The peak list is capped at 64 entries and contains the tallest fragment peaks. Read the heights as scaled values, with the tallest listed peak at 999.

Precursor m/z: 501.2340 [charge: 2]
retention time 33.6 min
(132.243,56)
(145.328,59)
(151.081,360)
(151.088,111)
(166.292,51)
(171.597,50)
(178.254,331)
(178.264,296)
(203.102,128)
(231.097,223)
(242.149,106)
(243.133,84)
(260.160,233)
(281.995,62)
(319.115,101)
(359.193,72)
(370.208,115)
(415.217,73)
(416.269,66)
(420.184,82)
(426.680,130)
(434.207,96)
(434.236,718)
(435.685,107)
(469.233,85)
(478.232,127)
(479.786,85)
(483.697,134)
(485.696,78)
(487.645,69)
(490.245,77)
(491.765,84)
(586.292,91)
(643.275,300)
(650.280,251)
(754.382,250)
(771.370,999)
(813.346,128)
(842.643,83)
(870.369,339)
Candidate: TEKSGM[Oxidation]YGI - confident
Theoretical neutral mass: 1000.4535 Da; Intensity explained: 40%; Bond coverage: 5 of 8; Stretches of unproven order: T1-E2, S4-M6
Peaks accounted for: a2 at 203.102, b2 at 231.097, b3 at 359.193, b8-H2O²⁺ at 426.680, b8²⁺ at 435.685, precursor-CH4SO²⁺ at 469.233, y6 at 643.275, b6 at 650.280, y7 at 771.370, b7 at 813.346, b8 at 870.369

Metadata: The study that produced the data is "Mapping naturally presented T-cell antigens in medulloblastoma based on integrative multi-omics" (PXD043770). The sample derives from Homo sapiens. The analysis was done without digesting the sample with a protease. MS2 spectra: CID, acquired on Orbitrap Fusion Lumos.